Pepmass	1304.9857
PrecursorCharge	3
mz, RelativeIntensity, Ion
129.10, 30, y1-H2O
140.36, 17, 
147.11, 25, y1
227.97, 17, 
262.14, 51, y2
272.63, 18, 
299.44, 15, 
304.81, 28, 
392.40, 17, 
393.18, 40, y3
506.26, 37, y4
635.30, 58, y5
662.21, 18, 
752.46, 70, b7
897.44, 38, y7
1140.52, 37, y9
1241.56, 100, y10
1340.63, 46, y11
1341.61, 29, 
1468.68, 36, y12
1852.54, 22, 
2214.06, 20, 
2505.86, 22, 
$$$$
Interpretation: NKSPLLVGLGDTFNVVASDAMAMLQVTNEYVELMDK (high, 85%)
Mods: none; Elemental formula: C171H278N42O56S3; Monoisotopic mass: 3911.9359 Da; Explained intensity: 72%; Bond coverage: 11 of 35; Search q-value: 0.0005; Protein: Glutamine--fructose-6-phosphate aminotransferase [isomerizing] (glmS, P0CI73); Position in protein: 174-209; Taxon: Bacillus subtilis; Neutral mass: 3911.935 Da

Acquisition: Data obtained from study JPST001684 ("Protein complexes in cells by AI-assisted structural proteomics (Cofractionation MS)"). Material from Bacillus subtilis subsp. subtilis str. 168 was analysed. The sample: strain: 168. enzyme=trypsin. Instrument for these spectra: Q Exactive.